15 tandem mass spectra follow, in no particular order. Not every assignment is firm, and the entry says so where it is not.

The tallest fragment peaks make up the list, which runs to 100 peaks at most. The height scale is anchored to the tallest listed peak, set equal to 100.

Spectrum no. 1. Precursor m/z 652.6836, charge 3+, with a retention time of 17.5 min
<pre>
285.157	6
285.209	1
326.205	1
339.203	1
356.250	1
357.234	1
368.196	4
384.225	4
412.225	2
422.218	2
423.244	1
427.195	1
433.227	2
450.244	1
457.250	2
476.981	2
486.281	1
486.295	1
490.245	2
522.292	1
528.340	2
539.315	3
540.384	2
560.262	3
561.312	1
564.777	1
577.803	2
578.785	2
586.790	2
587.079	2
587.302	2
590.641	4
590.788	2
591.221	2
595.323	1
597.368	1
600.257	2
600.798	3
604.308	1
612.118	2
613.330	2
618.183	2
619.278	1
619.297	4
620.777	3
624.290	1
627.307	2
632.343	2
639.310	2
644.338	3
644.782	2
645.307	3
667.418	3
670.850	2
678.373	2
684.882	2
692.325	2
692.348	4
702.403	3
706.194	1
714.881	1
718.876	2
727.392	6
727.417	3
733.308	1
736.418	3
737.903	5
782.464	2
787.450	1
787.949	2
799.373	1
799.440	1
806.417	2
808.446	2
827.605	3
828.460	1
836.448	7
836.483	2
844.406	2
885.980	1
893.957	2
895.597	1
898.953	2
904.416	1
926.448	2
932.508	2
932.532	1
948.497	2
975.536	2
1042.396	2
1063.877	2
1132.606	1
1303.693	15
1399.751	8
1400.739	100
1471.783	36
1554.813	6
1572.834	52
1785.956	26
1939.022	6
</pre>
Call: AVNVTAPGGGSLK[Carbamidomethyl]KENNSR
Reliability: 40%
Other possibilities: AVNVTAPGGGSLKK[Carbamidomethyl]ENNSR - 30%
Assignments for the leading candidate: 490.245 y4; 619.278 y5; 932.508 y7; 1132.606 y9; 595.323 y10++; 1303.693 y12; 1400.739 y13; 1471.783 y14; 1572.834 y15; 836.448 y16++; 1785.956 y17; 285.157 b3; 384.225 b4; 692.348 y13-NH3++; 727.392 y14-H2O++; 1554.813 y15-H2O; 806.417 b10-H2O

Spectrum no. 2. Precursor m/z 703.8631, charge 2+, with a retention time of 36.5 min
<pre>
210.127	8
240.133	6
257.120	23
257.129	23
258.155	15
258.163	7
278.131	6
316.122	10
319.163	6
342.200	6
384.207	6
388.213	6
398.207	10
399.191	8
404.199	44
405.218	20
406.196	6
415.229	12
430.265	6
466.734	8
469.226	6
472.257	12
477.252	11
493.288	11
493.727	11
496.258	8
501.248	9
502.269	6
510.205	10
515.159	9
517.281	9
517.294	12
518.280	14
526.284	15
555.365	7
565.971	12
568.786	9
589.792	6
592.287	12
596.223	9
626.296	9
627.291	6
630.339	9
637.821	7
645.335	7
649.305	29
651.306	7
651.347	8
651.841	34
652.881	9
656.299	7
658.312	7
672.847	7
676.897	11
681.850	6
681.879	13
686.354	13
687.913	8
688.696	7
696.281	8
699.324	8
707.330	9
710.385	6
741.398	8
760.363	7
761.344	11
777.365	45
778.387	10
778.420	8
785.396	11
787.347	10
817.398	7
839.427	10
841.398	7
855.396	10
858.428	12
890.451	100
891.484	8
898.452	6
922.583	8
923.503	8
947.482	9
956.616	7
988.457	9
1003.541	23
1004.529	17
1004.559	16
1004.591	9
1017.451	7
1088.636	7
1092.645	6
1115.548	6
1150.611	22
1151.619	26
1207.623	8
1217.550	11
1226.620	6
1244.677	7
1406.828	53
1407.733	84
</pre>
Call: [Carbamidomethyl]-AQFILQGDAC[Carbamidomethyl]VK
Reliability: 70%
Assignments: 477.252 y4; 592.287 y5; 649.305 y6; 777.365 y7; 890.451 y8; 1003.541 y9; 502.269 y9++; 1150.611 y10; 257.120 b2; 404.199 b3; 517.281 b4; 741.398 b6-NH3; 1151.619 y10 iso1

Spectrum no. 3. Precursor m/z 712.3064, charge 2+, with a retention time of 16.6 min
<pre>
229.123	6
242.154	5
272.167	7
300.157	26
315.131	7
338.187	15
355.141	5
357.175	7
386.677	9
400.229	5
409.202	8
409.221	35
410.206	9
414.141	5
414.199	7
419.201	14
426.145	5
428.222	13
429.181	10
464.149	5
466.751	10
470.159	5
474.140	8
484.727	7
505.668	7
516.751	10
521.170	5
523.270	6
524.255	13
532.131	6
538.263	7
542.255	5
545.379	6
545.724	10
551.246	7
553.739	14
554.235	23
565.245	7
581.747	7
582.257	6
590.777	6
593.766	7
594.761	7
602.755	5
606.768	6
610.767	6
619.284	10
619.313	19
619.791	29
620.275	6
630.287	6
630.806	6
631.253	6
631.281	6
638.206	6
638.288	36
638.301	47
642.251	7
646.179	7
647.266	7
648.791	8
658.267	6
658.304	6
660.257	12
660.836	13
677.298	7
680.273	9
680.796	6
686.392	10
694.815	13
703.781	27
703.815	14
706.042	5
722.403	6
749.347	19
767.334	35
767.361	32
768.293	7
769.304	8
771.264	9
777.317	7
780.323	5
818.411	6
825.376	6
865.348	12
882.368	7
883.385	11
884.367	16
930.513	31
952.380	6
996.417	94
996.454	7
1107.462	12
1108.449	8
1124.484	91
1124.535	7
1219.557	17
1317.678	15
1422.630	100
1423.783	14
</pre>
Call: ADLQNDEDNAYR
Reliability: 99%
Assignments: 338.187 y2; 409.221 y3; 523.270 y4; 638.288 y5; 767.334 y6; 882.368 y7; 996.417 y8; 1124.484 y9; 619.284 y10++; 300.157 b3; 428.222 b4; 542.255 b5; 620.275 y5-H2O; 865.348 y7-NH3; 1107.462 y9-NH3; 553.739 y9-H2O++; 554.235 y9-NH3++; 1219.557 y10-H2O; 610.767 y10-NH3++; 410.206 b4-H2O; 524.255 b5-H2O; 769.304 b7-NH3; 272.167 a3; 703.815 precursor-NH3++

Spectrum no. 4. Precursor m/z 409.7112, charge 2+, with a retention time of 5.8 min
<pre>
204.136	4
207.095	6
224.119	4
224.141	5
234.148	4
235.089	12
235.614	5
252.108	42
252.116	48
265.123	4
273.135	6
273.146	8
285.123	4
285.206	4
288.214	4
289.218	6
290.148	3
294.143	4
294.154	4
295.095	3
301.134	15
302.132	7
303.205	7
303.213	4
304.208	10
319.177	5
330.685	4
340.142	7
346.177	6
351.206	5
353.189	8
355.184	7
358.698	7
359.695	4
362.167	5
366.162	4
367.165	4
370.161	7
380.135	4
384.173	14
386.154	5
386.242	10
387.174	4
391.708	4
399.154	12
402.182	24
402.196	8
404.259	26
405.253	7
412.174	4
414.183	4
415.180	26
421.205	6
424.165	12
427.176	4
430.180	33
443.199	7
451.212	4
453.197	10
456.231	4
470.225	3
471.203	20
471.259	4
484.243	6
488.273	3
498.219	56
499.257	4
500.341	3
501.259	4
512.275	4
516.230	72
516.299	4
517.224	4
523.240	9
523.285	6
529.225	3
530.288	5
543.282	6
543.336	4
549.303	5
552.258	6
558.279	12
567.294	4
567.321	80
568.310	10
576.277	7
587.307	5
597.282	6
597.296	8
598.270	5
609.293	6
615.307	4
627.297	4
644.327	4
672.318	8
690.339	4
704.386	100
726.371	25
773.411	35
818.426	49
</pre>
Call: GH[Carbamidomethyl]YTVGK
Reliability: 50%
Other possibilities: [Carbamidomethyl]-GHYTVGK - 35%
Assignments for the leading candidate: 204.136 y2; 303.205 y3; 404.259 y4; 567.321 y5; 252.108 b2; 415.180 b3; 516.230 b4; 615.307 b5; 672.318 b6; 386.242 y4-H2O; 549.303 y5-H2O; 498.219 b4-H2O; 597.282 b5-H2O; 224.119 a2; 387.174 a3; 644.327 a6; 818.426 precursor

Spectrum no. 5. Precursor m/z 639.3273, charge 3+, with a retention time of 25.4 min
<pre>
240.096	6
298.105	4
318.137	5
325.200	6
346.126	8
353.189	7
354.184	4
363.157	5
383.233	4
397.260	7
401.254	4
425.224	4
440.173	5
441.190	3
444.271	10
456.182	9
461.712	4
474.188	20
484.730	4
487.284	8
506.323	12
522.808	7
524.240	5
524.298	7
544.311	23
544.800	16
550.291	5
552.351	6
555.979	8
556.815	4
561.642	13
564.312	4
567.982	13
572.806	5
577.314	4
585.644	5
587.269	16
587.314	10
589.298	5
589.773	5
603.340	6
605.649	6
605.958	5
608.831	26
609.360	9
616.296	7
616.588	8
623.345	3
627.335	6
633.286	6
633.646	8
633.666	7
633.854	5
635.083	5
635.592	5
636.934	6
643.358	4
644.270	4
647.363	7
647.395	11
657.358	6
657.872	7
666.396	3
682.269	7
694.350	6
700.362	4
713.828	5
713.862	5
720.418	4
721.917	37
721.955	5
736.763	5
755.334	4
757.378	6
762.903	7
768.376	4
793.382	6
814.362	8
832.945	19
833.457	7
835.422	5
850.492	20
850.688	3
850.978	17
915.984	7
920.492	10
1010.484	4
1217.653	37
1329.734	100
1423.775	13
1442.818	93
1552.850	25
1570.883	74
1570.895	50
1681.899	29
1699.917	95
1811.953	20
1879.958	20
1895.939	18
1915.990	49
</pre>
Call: SEEQLLEGGD[Carbamidomethyl]RELQKK
Reliability: 20%
Other possibilities: SEEQLLEGGDRELQK[Carbamidomethyl]K - 5%; SEEQLLEGGDRE[Carbamidomethyl]LQKK - 5%
Assignments for the leading candidate: 401.254 y6++; 487.284 y7++; 544.311 y9++; 608.831 y10++; 1329.734 y11; 1442.818 y12; 721.917 y12++; 1570.883 y13; 524.298 y13+++; 1699.917 y14; 346.126 b3; 474.188 b4; 587.269 b5; 700.362 b6; 757.378 b13++; 1552.850 y13-H2O; 1681.899 y14-H2O; 1811.953 y15-NH3; 456.182 b4-H2O; 318.137 a3; 633.646 precursor-NH3+++; 1915.990 precursor

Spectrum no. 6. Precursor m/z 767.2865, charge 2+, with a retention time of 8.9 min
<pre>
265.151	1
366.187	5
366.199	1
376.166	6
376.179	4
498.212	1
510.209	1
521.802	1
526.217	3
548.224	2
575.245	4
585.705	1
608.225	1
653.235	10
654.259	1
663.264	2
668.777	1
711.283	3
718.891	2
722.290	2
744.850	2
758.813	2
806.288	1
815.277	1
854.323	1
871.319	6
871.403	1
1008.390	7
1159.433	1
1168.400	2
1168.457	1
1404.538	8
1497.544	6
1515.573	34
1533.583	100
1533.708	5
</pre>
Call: EVHC[Carbamidomethyl]HC[Carbamidomethyl]YGDYH[Carbamidomethyl]
Reliability: 70%
Assignments: 376.166 y2; 548.224 y4; 711.283 y5; 871.319 y6; 1008.390 y7; 1168.400 y8; 653.235 y9++; 1404.538 y10; 366.187 b3; 526.217 b4; 663.264 b5; 1533.583 precursor

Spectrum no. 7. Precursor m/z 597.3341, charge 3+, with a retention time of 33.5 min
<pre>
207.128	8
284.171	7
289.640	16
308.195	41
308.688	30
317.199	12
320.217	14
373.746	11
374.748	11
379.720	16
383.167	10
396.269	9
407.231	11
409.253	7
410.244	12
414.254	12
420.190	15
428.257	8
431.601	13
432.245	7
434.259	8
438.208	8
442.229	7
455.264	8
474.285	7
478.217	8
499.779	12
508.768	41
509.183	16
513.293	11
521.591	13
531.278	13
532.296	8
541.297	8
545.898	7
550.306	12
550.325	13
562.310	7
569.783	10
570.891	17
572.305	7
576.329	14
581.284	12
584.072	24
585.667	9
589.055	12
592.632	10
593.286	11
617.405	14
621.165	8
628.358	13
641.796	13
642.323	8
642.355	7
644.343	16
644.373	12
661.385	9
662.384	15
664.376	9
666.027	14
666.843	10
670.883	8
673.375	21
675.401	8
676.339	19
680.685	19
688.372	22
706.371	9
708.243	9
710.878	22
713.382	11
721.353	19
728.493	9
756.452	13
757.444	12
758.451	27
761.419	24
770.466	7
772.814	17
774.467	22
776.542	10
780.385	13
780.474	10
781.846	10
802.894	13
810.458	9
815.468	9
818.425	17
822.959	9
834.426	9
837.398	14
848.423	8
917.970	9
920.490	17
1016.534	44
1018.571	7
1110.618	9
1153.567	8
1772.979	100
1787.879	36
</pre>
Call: QK[Carbamidomethyl]LPHLPGTSIEGVEK
Reliability: 20%
Other possibilities: QKLPH[Carbamidomethyl]LPGTSIEGVEK - 15%
Assignments for the leading candidate: 432.245 y4; 761.419 y7; 1016.534 y10; 508.768 y10++; 661.385 b5; 774.467 b6; 673.375 y13-H2O++; 822.959 y15-NH3++; 409.253 b3-H2O; 410.244 b3-NH3; 644.343 b5-NH3; 756.452 b6-H2O; 757.444 b6-NH3; 550.306 b10-NH3++; 670.883 b12-H2O++

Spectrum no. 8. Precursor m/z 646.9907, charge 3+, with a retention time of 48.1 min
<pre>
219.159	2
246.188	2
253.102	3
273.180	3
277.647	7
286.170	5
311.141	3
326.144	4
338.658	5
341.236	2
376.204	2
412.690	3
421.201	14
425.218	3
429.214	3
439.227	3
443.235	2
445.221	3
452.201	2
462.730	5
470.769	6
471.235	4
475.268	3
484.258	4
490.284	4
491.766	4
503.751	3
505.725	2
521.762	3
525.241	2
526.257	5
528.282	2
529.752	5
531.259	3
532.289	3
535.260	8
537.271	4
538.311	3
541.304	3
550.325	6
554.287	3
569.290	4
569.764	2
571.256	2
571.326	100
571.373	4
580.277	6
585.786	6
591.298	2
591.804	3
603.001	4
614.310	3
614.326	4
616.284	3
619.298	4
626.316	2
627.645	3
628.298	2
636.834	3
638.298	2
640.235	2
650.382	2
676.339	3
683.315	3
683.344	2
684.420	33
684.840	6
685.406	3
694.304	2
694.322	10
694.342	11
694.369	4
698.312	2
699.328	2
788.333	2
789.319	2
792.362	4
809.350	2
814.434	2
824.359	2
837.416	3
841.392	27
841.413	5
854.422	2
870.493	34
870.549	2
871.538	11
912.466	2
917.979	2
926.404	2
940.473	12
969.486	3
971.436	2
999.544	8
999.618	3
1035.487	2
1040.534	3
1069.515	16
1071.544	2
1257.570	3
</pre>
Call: NKNSSYFVEWIPNNVK
Reliability: 90%
Assignments: 571.326 y5; 286.170 y5++; 870.493 y7; 999.544 y8; 531.259 b5; 694.322 b6; 841.392 b7; 421.201 b7++; 1069.515 b9; 535.260 b9++; 628.298 b10++; 684.840 b11++; 338.658 b6-H2O++; 412.690 b7-NH3++; 526.257 b9-H2O++; 619.298 b10-H2O++; 311.141 internal YF; 425.218 internal PNNV

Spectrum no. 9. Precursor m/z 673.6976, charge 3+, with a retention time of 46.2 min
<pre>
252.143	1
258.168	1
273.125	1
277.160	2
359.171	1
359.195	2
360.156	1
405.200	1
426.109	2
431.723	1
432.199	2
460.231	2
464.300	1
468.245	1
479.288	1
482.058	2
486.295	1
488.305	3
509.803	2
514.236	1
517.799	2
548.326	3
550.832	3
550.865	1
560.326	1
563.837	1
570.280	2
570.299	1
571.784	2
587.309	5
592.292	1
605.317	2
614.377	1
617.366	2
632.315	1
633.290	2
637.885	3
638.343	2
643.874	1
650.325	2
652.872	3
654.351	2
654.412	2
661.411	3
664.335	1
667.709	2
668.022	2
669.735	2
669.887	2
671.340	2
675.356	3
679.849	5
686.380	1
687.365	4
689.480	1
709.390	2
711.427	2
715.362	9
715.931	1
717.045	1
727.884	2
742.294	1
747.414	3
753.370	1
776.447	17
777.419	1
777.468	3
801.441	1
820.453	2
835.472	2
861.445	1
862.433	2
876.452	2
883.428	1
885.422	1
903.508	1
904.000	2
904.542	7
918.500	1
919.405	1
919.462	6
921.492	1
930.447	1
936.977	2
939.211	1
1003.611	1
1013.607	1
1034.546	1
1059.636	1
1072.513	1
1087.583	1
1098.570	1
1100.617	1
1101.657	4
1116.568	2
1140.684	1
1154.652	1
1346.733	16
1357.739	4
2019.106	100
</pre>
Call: [Carbamidomethyl]-RPFEQFGPVKDIYLPR
Reliability: 30%
Other possibilities: RPFE[Carbamidomethyl]QFGPVKDIYLPR - 5%
Assignments for the leading candidate: 548.326 y4; 661.411 y5; 776.447 y6; 904.542 y7; 1003.611 y8; 550.832 y9++; 652.872 y11++; 903.508 y15++; 587.309 b4; 715.362 b5; 862.433 b6; 431.723 b6++; 919.462 b7; 460.231 b7++; 679.849 b11++; 643.874 y11-H2O++; 570.280 b4-NH3; 1098.570 b9-NH3; 671.340 b11-NH3++; 727.884 b12-NH3++; 687.365 a5; 667.709 precursor-H2O+++; 668.022 precursor-NH3+++; 2019.106 precursor

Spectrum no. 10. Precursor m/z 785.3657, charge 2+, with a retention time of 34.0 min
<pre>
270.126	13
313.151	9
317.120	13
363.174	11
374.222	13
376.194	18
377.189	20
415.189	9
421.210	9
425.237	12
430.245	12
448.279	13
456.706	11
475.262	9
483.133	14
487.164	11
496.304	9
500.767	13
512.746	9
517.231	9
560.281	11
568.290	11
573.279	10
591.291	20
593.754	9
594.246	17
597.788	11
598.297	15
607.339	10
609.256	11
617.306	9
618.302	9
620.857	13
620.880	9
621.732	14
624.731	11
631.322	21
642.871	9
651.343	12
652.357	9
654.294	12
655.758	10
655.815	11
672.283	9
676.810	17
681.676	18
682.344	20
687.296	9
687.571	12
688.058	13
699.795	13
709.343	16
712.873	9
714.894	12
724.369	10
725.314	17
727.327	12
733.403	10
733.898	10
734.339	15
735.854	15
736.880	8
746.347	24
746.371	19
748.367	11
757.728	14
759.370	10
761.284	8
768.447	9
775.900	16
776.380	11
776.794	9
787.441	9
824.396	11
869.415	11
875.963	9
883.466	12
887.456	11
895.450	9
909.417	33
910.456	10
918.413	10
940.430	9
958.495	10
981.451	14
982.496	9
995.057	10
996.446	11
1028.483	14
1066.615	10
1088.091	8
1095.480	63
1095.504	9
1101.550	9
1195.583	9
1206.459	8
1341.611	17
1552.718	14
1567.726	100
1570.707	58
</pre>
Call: VEFVDAYDAGEAQR
Reliability: 99%
Assignments: 374.222 y3; 560.281 y5; 631.322 y6; 746.347 y7; 909.417 y8; 1095.480 y10; 597.788 y11++; 1341.611 y12; 376.194 b3; 475.262 b4; 824.396 b7; 727.327 y13-NH3++; 776.380 precursor-H2O++

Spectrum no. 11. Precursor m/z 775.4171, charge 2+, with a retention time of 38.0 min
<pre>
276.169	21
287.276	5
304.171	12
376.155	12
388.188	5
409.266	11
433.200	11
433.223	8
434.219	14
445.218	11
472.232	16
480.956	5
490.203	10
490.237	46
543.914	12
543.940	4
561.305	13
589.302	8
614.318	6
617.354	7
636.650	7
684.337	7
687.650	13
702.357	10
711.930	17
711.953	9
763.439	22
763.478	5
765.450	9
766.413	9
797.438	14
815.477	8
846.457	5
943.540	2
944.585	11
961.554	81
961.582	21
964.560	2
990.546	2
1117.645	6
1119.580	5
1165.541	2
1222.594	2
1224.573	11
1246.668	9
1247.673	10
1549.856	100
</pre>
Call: [Carbamidomethyl]-VFEGVPTPYDKIK
Reliability: 70%
Assignments: 763.439 y6; 961.554 y8; 1117.645 y10; 1246.668 y11; 304.171 b2; 433.200 b3; 490.237 b4; 589.302 b5; 702.357 b12++; 846.457 y7-H2O; 943.540 y8-H2O; 276.169 a2; 561.305 a5; 766.413 precursor-H2O++; 376.155 internal PYD; 1247.673 y11 iso1

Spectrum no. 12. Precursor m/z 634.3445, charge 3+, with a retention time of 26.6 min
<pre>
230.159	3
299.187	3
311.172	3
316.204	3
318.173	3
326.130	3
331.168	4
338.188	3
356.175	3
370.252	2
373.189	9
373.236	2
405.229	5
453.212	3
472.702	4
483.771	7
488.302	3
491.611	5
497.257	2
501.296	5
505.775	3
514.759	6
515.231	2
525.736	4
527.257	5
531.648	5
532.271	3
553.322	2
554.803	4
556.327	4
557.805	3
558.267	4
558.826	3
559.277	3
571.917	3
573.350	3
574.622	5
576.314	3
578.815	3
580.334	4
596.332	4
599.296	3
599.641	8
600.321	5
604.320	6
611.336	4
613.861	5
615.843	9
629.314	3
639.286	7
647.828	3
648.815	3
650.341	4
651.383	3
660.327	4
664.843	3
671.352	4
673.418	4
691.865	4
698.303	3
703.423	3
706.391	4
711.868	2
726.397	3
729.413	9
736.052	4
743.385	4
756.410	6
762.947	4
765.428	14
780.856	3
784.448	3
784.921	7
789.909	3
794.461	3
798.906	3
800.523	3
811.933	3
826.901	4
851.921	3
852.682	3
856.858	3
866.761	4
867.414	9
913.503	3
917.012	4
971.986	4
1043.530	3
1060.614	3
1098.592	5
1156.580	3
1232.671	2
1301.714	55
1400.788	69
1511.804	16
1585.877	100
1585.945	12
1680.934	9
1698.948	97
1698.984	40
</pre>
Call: AMIGQVAGGGRTEK[Carbamidomethyl]PMLK
Reliability: 35%
Assignments: 488.302 y4; 673.418 y5; 558.826 y9++; 615.843 y11++; 1301.714 y12; 1400.788 y13; 1585.877 y15; 1698.948 y16; 373.189 b4; 600.321 b6; 671.352 b7; 784.448 y6-H2O; 1098.592 y9-H2O; 578.815 y10-NH3++; 1511.804 y14-NH3; 756.410 y14-NH3++; 784.921 y15-NH3++; 1680.934 y16-H2O

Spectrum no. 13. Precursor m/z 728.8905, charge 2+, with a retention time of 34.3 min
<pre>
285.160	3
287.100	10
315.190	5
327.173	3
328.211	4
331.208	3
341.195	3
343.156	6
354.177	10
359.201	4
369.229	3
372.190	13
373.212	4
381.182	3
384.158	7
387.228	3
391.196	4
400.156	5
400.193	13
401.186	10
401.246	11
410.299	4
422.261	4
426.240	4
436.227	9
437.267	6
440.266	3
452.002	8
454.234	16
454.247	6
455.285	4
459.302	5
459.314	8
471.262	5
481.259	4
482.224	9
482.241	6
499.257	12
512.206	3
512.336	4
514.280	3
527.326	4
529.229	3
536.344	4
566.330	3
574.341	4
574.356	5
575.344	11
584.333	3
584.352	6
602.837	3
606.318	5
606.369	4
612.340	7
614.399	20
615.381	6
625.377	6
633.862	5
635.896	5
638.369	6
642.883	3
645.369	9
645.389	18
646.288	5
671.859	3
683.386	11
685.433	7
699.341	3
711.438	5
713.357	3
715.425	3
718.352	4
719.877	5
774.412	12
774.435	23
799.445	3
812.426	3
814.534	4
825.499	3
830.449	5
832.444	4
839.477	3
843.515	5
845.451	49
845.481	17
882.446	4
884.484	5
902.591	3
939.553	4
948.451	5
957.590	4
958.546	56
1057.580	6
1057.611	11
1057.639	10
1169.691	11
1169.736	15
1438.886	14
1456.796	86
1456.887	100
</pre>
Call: N[Deamidated]GNLVLAEADGRVK
Reliability: 85%
Other possibilities: NGN[Deamidated]LVLAEADGRVK - 10%
Assignments for the leading candidate: 459.302 y4; 574.341 y5; 645.369 y6; 774.412 y7; 845.451 y8; 958.546 y9; 1057.611 y10; 642.883 y12++; 287.100 b3; 400.193 b4; 499.257 b5; 612.340 b6; 683.386 b7; 812.426 b8; 606.318 b12++; 471.262 y9-NH3++; 633.862 y12-H2O++; 482.224 b5-NH3; 372.190 a4; 719.877 precursor-H2O++; 1456.796 precursor; 285.160 internal GNL

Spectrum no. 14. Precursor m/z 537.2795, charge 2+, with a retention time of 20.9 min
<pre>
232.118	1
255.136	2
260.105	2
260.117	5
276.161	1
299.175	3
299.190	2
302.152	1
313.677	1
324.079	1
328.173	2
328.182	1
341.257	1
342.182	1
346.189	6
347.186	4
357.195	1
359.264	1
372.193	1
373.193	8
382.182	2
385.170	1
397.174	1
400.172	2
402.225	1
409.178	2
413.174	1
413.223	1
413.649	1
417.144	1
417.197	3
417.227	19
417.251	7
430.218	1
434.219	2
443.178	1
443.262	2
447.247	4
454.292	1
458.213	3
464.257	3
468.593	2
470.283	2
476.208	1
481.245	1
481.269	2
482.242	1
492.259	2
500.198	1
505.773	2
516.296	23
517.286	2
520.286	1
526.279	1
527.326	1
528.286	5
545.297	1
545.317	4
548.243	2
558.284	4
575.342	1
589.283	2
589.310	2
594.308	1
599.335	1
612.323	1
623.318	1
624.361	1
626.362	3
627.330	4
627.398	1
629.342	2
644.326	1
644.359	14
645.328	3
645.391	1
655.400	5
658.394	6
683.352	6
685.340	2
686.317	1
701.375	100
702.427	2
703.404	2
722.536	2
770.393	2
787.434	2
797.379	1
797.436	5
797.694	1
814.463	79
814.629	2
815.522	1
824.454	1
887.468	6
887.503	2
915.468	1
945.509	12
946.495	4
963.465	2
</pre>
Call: [Carbamidomethyl]-AMIGQVAGGGR
Reliability: 85%
Assignments: 346.189 y4; 417.227 y5; 516.296 y6; 644.359 y7; 701.375 y8; 814.463 y9; 945.509 y10; 373.193 b3; 430.218 b4; 558.284 b5; 627.330 y7-NH3; 797.436 y9-NH3; 232.118 a2; 402.225 a4; 528.286 precursor-H2O++; 299.175 internal IGQ

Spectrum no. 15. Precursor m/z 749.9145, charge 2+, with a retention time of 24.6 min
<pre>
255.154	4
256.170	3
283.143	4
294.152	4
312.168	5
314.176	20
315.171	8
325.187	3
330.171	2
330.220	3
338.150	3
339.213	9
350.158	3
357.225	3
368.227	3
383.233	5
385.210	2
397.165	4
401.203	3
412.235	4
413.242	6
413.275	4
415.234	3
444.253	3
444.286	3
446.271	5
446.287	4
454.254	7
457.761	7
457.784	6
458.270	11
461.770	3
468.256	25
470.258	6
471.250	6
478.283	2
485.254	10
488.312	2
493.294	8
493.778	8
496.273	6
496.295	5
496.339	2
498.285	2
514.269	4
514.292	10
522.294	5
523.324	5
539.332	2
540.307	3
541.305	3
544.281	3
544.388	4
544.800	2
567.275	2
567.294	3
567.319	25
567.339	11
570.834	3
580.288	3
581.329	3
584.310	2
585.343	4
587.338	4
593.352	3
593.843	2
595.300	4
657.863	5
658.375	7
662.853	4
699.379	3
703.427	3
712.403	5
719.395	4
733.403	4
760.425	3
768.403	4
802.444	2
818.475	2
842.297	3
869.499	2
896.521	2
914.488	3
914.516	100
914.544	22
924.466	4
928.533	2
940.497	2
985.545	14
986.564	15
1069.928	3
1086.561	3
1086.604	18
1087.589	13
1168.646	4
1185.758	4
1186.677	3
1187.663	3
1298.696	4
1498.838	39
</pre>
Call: AIEVTAPGGGSLNK[Carbamidomethyl]K
Reliability: 65%
Other possibilities: AIEVTAPGGGSLNKK[Carbamidomethyl] - 5%
Assignments for the leading candidate: 446.271 y3; 703.427 y6; 760.425 y7; 914.516 y9; 457.761 y9++; 985.545 y10; 1086.604 y11; 657.863 y13++; 314.176 b3; 413.242 b4; 514.292 b5; 940.497 b11; 896.521 y9-H2O; 1168.646 y12-NH3; 496.273 b5-H2O; 567.319 b6-H2O; 1498.838 precursor; 283.143 internal APGG; 315.171 internal SLN; 330.171 internal EVT

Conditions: Taxon: Arabidopsis thaliana. The sample: material: seedlings; time: 10 days; extract: anti-GFP immunoprecipitation. Proteolysis was carried out with trypsin. The measurements used timsTOF Pro as the mass spectrometer and CID for fragmentation.